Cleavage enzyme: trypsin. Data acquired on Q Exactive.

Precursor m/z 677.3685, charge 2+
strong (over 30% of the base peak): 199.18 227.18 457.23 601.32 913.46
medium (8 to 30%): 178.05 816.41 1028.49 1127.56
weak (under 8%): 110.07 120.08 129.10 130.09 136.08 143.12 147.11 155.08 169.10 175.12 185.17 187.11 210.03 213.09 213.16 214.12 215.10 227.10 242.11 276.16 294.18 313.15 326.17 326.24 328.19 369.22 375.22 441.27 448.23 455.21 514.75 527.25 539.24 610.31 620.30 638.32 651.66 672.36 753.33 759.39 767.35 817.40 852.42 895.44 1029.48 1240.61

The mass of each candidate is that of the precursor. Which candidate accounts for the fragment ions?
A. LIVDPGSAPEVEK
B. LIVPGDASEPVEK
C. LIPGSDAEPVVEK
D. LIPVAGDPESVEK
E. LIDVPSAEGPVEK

LIVDPGSAPEVEK, labeled A. Counting the matched b and y ions gives 15 for A, 10 for B, 5 for C, 5 for D and 9 for E.

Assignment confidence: 0.99
Assigned peaks:
147.11,y1
276.16,y2
375.22,y3
601.32,y5
672.36,y6
759.39,y7
816.41,y8
913.46,y9
457.23,y9^2
1028.49,y10
514.75,y10^2
1127.56,y11
227.18,b2
326.24,b3
441.27,b4
129.10,y1-H2O
130.09,y1-NH3
895.44,y9-H2O
448.23,y9-H2O^2
199.18,a2
155.08,internal PG
169.10,internal AP
185.17,internal IV-CO
187.11,internal VD-CO
213.09,internal DP
213.16,internal IV
215.10,internal VD
227.10,internal PE
242.11,internal PGS
313.15,internal PGSA
326.17,internal PEV
328.19,internal IVD
455.21,internal PEVE
539.24,internal PGSAPE